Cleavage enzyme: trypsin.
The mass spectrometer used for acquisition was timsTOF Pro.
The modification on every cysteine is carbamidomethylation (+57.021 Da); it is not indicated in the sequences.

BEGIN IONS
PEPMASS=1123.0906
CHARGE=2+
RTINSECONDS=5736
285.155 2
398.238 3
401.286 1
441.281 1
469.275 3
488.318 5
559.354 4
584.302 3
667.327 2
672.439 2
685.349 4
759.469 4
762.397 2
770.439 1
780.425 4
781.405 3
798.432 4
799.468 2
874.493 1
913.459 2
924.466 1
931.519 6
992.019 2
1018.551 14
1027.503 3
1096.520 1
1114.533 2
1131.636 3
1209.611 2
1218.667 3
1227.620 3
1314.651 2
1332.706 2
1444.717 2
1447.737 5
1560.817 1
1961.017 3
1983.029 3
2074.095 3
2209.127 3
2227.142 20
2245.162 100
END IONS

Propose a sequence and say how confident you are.
GNLLADTIDNSISGDSLASLIR [99%]

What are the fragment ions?
285.155 = b3, 398.238 = b4, 401.286 = y3, 441.281 = a5, 469.275 = b5, 488.318 = y4, 559.354 = y5, 584.302 = b6, 672.439 = y6, 685.349 = b7, 759.469 = y7, 770.439 = a8, 780.425 = b8-H2O, 781.405 = b8-NH3, 798.432 = b8, 874.493 = y8, 913.459 = b9, 924.466 = y18 2+, 931.519 = y9, 1018.551 = y10, 1027.503 = b10, 1096.520 = b11-H2O, 1114.533 = b11, 1131.636 = y11, 1209.611 = b12-H2O, 1218.667 = y12, 1227.620 = b12, 1314.651 = b13, 1332.706 = y13, 1447.737 = y14, 1560.817 = y15, 1961.017 = y19, 2074.095 = y20, 2245.162 = p

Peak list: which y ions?
y3, y4, y5, y6, y7, y8, y9, y10, y11, y12, y13, y14, y15, y18, y19 and y20.